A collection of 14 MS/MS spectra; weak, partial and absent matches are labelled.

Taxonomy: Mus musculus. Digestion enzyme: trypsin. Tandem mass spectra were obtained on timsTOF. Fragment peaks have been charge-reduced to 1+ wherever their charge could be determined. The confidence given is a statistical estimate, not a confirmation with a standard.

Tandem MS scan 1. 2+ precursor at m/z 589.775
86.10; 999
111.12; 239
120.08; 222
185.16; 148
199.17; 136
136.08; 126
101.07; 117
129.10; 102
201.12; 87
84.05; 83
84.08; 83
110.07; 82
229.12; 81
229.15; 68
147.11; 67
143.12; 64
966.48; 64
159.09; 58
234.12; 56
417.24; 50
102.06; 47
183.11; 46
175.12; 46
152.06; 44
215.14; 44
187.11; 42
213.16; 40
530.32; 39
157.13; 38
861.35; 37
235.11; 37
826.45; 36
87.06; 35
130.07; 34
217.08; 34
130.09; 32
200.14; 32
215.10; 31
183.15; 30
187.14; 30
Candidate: TDTDAELDLVS (0.35)
Fragment matches:
| m/z | ion |
|---|---|
| 86.10 | imm. L/I |
| 84.05 | imm. E-H2O |
| 102.06 | imm. E |
| 187.11 | y(2)-H2O |
| 861.35 | b(8) |
| 217.08 | b(2) |

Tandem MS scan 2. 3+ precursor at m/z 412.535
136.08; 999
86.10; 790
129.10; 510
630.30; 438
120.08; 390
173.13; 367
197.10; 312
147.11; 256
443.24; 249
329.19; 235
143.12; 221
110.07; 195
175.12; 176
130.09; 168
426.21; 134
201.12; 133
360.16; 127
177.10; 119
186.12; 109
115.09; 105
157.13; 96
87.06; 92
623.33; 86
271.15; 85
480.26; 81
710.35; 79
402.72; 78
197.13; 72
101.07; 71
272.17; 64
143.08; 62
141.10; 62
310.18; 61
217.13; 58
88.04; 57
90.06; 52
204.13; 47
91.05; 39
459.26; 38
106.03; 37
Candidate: (cam)-GRPFDYNGPR (0.50) or GRPFD(cam)YNGPR (0.05)
Fragment matches, assuming the first:
| m/z | ion |
|---|---|
| 136.08 | imm. Y |
| 630.30 | b(5) |
| 120.08 | imm. F |
| 443.24 | y(4) |
| 329.19 | y(3) |
| 175.12 | y(1) |
| 426.21 | y(4)-NH3 |
| 360.16 | int PFD |
| 87.06 | a(1) |
| 271.15 | b(2) |
| 272.17 | y(2) |
| 88.04 | imm. D |

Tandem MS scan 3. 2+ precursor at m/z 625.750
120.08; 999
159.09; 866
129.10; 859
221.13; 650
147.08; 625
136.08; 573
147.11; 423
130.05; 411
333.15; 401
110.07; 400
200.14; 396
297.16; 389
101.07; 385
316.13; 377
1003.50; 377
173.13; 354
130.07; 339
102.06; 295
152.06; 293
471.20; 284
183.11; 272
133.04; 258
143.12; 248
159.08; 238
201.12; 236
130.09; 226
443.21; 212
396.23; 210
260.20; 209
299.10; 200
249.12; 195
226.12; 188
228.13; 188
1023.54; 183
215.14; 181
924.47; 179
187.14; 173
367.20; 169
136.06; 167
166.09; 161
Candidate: C(cam)ESAPGC(cam)GVWQ (0.60)
Fragment matches:
| m/z | ion |
|---|---|
| 159.09 | imm. W |
| 147.08 | y(1) |
| 130.05 | y(1)-NH3 |
| 333.15 | y(2) |
| 101.07 | imm. Q |
| 316.13 | y(2)-NH3 |
| 102.06 | imm. E |
| 471.20 | int PGC(cam)GV |
| 133.04 | a(1) |
| 226.12 | int APG |

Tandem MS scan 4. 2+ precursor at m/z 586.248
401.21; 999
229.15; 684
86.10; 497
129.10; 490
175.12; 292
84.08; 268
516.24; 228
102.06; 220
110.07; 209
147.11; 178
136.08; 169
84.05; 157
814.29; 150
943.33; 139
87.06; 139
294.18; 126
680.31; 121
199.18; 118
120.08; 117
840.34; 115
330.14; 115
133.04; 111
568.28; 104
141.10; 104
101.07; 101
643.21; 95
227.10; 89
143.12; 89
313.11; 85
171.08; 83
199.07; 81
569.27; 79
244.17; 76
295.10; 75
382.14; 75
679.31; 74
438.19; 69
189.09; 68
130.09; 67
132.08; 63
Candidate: YHHC(cam)TDEPL (0.30)
Fragment matches:
| m/z | ion |
|---|---|
| 229.15 | y(2) |
| 86.10 | imm. L/I |
| 102.06 | imm. E |
| 110.07 | imm. H |
| 136.08 | imm. Y |
| 84.05 | imm. E-H2O |
| 814.29 | b(6) |
| 943.33 | b(7) |
| 133.04 | imm. C(cam) |
| 438.19 | b(3) |

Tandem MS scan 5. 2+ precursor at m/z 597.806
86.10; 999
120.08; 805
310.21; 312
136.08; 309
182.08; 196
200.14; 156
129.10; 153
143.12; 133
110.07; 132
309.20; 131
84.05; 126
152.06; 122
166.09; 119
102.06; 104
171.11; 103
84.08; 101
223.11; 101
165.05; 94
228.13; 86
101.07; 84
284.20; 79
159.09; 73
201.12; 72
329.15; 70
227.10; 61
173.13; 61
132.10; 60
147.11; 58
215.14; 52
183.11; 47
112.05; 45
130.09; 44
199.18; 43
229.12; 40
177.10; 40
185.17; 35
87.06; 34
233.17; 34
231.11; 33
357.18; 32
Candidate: VALLQDPEFY (0.35)
Fragment matches:
| m/z | ion |
|---|---|
| 86.10 | imm. L/I |
| 120.08 | imm. F |
| 136.08 | imm. Y |
| 182.08 | y(1) |
| 143.12 | a(2) |
| 84.05 | imm. E-H2O |
| 102.06 | imm. E |
| 171.11 | b(2) |
| 101.07 | imm. Q |
| 284.20 | b(3) |
| 329.15 | y(2) |
| 227.10 | int PE |
| 357.18 | int LQD |

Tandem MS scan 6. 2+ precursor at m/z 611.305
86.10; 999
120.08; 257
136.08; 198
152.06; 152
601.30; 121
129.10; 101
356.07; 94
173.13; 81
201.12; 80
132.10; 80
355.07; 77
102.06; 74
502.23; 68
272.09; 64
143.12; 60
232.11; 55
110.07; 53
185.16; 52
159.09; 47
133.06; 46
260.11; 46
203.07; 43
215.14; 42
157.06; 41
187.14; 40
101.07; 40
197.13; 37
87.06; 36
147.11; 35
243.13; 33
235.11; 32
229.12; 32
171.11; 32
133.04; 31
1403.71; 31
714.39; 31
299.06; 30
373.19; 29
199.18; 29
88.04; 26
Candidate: C(cam)VLEVISDSLS (0.75)
Fragment matches:
| m/z | ion |
|---|---|
| 86.10 | imm. L/I |
| 601.30 | b(5) |
| 201.12 | y(2)-H2O |
| 102.06 | imm. E |
| 502.23 | b(4) |
| 232.11 | a(2) |
| 260.11 | b(2) |
| 203.07 | int SD |
| 215.14 | int LE-CO |
| 243.13 | int LE |
| 229.12 | int EV |
| 133.04 | a(1) |
| 714.39 | b(6) |
| 373.19 | b(3) |
| 88.04 | y(1)-H2O |

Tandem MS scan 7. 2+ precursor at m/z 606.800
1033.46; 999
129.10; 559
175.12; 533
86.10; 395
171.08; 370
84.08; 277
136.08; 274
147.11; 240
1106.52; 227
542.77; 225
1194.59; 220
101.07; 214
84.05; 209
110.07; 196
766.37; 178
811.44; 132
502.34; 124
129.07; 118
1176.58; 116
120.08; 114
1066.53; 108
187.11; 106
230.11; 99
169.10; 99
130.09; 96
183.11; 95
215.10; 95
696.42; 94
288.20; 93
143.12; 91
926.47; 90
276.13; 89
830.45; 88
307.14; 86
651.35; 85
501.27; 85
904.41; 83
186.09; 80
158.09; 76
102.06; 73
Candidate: GAGTDDH(cam)TLIR (0.75)
Fragment matches:
| m/z | ion |
|---|---|
| 175.12 | y(1) |
| 86.10 | imm. L/I |
| 542.77 | y(9)++ |
| 101.07 | a(2) |
| 110.07 | imm. H |
| 811.44 | y(6) |
| 502.34 | y(4) |
| 129.07 | b(2) |
| 1066.53 | y(9)-H2O |
| 230.11 | int AGT |
| 696.42 | y(5) |
| 288.20 | y(2) |
| 926.47 | y(7) |
| 186.09 | b(3) |
| 158.09 | a(3) |

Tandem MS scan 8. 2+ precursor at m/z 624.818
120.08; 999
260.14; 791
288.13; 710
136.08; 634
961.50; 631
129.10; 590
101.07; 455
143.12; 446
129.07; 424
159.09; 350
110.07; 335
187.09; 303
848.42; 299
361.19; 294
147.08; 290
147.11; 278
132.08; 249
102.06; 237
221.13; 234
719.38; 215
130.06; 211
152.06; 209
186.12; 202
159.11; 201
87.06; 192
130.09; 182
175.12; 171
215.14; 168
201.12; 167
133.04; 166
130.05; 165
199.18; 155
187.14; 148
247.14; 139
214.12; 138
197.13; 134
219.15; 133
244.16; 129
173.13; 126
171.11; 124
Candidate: TWLEGLC(cam)LEK (0.85)
Calculated mass: 1247.6220 Da; Taxon: Mus musculus
Fragment matches:
| m/z | ion |
|---|---|
| 260.14 | a(2) |
| 288.13 | b(2) |
| 961.50 | y(8) |
| 129.10 | y(1)-H2O |
| 159.09 | imm. W |
| 848.42 | y(7) |
| 147.11 | y(1) |
| 102.06 | imm. E |
| 719.38 | y(6) |
| 130.09 | y(1)-NH3 |
| 133.04 | imm. C(cam) |

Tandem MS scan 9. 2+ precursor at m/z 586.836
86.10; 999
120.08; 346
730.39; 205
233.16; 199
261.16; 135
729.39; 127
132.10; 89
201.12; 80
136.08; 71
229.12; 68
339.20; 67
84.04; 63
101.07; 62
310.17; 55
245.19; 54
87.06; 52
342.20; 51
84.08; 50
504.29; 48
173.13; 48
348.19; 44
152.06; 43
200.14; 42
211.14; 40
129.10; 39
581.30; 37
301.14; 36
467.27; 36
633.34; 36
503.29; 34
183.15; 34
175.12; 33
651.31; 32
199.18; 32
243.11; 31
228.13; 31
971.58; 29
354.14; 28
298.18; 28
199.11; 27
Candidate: FLSPLQQNLL (0.45)
Fragment matches:
| m/z | ion |
|---|---|
| 86.10 | imm. L/I |
| 120.08 | imm. F |
| 233.16 | a(2) |
| 261.16 | b(2) |
| 132.10 | y(1) |
| 201.12 | int LS |
| 339.20 | int PLQ |
| 84.04 | imm. Q-NH3 |
| 101.07 | imm. Q |
| 245.19 | y(2) |
| 87.06 | imm. N |
| 342.20 | y(3)-NH3 |
| 173.13 | int LS-CO |
| 348.19 | b(3) |
| 200.14 | int NL-CO |
| 211.14 | int PL |
| 581.30 | int PLQQN |
| 183.15 | int PL-CO |
| 243.11 | int QN |
| 228.13 | int NL |
| 298.18 | int LSP |

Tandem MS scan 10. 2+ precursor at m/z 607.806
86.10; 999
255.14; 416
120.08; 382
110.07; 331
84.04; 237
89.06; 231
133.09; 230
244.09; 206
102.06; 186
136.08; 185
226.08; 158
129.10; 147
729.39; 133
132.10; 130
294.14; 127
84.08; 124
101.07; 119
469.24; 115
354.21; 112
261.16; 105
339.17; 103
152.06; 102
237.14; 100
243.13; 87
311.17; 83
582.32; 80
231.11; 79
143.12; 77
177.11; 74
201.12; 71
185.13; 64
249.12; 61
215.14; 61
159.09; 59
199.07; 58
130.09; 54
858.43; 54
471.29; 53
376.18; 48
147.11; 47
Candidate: ENLEFIDVHV (0.99)
Calculated mass: 1213.5979 Da; Taxon: Mus musculus
Fragment matches:
| m/z | ion |
|---|---|
| 86.10 | imm. L/I |
| 255.14 | y(2) |
| 120.08 | imm. F |
| 110.07 | imm. H |
| 84.04 | imm. E-H2O |
| 244.09 | b(2) |
| 102.06 | a(1) |
| 226.08 | b(2)-H2O |
| 729.39 | y(6) |
| 469.24 | y(4) |
| 354.21 | y(3) |
| 261.16 | int FI |
| 339.17 | b(3)-H2O |
| 237.14 | y(2)-H2O |
| 243.13 | int LE |
| 582.32 | y(5) |
| 215.14 | int LE-CO |
| 858.43 | y(7) |
| 376.18 | int FID |

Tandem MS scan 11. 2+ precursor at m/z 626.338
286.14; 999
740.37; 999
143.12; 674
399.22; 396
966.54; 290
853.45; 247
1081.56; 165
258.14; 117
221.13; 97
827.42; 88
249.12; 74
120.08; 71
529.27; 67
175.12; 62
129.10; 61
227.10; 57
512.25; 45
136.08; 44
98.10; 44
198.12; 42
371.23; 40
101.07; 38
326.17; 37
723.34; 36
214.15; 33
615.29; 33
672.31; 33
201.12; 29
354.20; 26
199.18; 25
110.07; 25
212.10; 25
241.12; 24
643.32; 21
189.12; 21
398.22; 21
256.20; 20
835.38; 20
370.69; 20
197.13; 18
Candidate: (cam)-IDIIPNPQER (0.85)
Calculated mass: 1250.6619 Da; Taxon: Mus musculus
Fragment matches:
| m/z | ion |
|---|---|
| 286.14 | b(2) |
| 740.37 | y(6) |
| 143.12 | a(1) |
| 399.22 | b(3) |
| 966.54 | y(8) |
| 853.45 | y(7) |
| 1081.56 | y(9) |
| 258.14 | a(2) |
| 529.27 | y(4) |
| 175.12 | y(1) |
| 512.25 | y(4)-NH3 |
| 371.23 | a(3) |
| 101.07 | imm. Q |
| 723.34 | y(6)-NH3 |
| 212.10 | int PN |
| 643.32 | y(5) |
| 370.69 | y(6)++ |

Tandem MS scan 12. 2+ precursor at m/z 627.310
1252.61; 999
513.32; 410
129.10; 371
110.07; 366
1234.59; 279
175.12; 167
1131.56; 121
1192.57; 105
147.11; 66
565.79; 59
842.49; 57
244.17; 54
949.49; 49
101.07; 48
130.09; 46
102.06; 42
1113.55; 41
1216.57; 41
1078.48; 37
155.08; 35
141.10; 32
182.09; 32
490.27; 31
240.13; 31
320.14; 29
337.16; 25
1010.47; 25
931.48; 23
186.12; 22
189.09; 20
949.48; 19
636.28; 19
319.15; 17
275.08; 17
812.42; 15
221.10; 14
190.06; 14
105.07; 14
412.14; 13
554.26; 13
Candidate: (cam)-C(cam)GHTNNLRPK (0.35)
Fragment matches:
| m/z | ion |
|---|---|
| 129.10 | y(1)-H2O |
| 110.07 | imm. H |
| 147.11 | y(1) |
| 842.49 | y(7) |
| 244.17 | y(2) |
| 130.09 | y(1)-NH3 |
| 490.27 | y(8)++ |
| 1010.47 | b(8) |
| 275.08 | b(2) |
| 190.06 | a(1) |
| 412.14 | b(3) |
| 554.26 | b(9)++ |

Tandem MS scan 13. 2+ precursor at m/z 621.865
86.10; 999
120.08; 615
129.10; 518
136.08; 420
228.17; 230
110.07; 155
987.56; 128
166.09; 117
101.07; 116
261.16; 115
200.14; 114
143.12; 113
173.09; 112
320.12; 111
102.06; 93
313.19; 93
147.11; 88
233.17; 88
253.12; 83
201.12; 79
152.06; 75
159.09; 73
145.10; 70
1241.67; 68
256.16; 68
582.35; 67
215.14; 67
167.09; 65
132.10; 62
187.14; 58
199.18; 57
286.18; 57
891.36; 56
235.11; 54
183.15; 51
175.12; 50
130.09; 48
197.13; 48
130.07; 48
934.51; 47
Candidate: unidentified

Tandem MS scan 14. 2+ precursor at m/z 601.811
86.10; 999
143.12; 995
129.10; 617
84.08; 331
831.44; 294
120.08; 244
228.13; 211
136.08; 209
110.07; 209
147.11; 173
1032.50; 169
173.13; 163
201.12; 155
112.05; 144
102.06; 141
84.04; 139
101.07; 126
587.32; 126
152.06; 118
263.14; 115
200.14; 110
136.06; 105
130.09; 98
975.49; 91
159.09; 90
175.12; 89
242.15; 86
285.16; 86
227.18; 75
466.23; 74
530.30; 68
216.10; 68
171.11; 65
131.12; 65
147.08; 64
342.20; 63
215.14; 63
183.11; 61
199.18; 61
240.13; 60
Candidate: (cam)-LGGSPFGPAGTGK (0.70)
Fragment matches:
| m/z | ion |
|---|---|
| 86.10 | imm. L/I |
| 143.12 | a(1) |
| 129.10 | y(1)-H2O |
| 84.08 | imm. K-NH3 |
| 831.44 | y(9) |
| 120.08 | imm. F |
| 228.13 | b(2) |
| 147.11 | y(1) |
| 1032.50 | y(12) |
| 587.32 | y(7) |
| 200.14 | a(2) |
| 130.09 | y(1)-NH3 |
| 975.49 | y(11) |
| 285.16 | b(3) |
| 530.30 | y(6) |
| 216.10 | int GTG |
| 171.11 | b(1) |